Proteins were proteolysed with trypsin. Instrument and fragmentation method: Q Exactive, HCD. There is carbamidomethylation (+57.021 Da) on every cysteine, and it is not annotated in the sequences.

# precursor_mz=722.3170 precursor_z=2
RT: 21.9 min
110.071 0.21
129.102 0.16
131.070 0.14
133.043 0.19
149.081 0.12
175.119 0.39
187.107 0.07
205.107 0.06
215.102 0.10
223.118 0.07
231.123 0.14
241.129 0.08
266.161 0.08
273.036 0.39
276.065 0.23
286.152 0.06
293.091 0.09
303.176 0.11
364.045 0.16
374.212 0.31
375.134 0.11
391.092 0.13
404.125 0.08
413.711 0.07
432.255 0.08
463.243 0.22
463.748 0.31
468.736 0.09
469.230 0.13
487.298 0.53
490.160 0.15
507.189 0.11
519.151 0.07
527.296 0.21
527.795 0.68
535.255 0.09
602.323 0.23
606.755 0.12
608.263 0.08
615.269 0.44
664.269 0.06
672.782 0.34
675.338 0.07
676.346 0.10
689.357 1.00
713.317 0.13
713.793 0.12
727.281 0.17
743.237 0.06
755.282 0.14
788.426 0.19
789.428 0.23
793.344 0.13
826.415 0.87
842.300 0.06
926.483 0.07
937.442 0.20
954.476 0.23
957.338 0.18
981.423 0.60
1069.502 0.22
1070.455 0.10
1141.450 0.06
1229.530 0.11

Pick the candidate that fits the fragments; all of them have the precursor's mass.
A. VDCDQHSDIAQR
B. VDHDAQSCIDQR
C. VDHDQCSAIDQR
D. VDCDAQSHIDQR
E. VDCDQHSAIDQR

A
How many b and y ions match? 21 for A, 7 for B, 11 for C, 12 for D and 18 for E.

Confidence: firm, 99%
Peak assignments:
* 175.119 = y1 +R
* 303.176 = y2 +Q
* 374.212 = y3 +A
* 487.298 = y4 +I
* 602.323 = y5 +D
* 689.357 = y6 +S
* 826.415 = y7 +H
* 413.711 = y7^2
* 954.476 = y8 +Q
* 1069.502 = y9 +D
* 535.255 = y9^2
* 1229.530 = y10 +C
* 615.269 = y10^2
* 672.782 = y11^2 +D
* 215.102 = b2 +VD
* 375.134 = b3 +C
* 490.160 = b4 +D
* 755.282 = b6 +QH
* 842.300 = b7 +S
* 957.338 = b8 +D
* 1141.450 = b10 +IA
* 286.152 = y2-NH3
* 937.442 = y8-NH3
* 468.736 = y8-H2O^2
* 469.230 = y8-NH3^2
* 606.755 = y10-NH3^2
* 664.269 = y11-NH3^2
* 187.107 = a2
* 727.281 = a6
* 713.317 = precursor-H2O^2
* 713.793 = precursor-NH3^2
* 276.065 = internal DC
* 391.092 = internal DCD
* 404.125 = internal CDQ
* 519.151 = internal DCDQ
* 110.071 = H immonium
* 133.043 = C(cam) immonium